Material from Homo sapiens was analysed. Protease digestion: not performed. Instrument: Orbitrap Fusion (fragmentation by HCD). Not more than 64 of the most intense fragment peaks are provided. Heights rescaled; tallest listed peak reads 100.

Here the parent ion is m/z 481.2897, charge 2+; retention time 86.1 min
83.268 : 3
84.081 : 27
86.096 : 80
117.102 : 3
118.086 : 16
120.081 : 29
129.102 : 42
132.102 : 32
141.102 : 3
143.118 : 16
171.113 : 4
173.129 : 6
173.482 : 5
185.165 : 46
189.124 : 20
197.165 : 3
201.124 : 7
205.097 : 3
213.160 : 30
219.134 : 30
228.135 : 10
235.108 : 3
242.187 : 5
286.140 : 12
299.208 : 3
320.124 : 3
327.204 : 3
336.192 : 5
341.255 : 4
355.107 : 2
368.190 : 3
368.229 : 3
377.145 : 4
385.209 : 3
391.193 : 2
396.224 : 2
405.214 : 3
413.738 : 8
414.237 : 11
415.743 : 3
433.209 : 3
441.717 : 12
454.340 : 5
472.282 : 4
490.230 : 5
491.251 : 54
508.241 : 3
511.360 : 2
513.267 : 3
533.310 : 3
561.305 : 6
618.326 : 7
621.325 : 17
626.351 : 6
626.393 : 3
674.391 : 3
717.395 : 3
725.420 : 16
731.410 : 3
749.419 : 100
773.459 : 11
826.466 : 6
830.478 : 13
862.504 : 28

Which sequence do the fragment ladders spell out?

Neutral mass 960.565 Da (precursor m/z 481.2897, 2+).

y series from the C-terminal end, starting value H2O + H+ (19.018):
y1 132.102: +113.084 = L/I
y2 189.124: +57.022 = G
y3 336.192: +147.068 = F
y5 508.241: +172.049 = perhaps D + G (order unknown)
y6 621.325: +113.084 = L/I
y7 749.419: +128.094 = K
y8 862.504: +113.085 = L/I
Remainder from the last y ion to MH+: 99.07 = V

b-ion ladder, read starting at the N-terminus, from a single proton (1.007):
b2 213.160: +212.153 = perhaps L/I + V (order unknown)
b3 341.255: +128.095 = K
b4 454.340: +113.085 = L/I
b5 511.360: +57.020 = G
b6 626.393: +115.033 = D
b7 773.459: +147.066 = F
b8 830.478: +57.019 = G
Final b -> MH+ less water: 113.08 = L/I

Peptide matched to the spectrum: VLKIGDFGL, computed mass 960.564 Da. The mass differences alone cannot distinguish L from I.

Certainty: probable
Fragment annotation:
749.419: y7
86.096: imm L/I
185.165: a2
132.102: y1
213.160: b2
120.081: imm F
862.504: y8
84.081: imm K-NH3
189.124: y2
621.325: y6
830.478: b8
286.140: internal IGD
414.237: internal KIGD
773.459: b7
336.192: y3
454.340: b4
242.187: internal LK
490.230: y5-H2O
171.113: y2-H2O
472.282: p-H2O^2+
341.255: b3
377.145: internal GDFG
508.241: y5
731.410: y7-H2O
415.743: b8^2+
626.393: b6
205.097: internal FG
320.124: internal GDF
299.208: internal KIG
433.209: y4-H2O
511.360: b5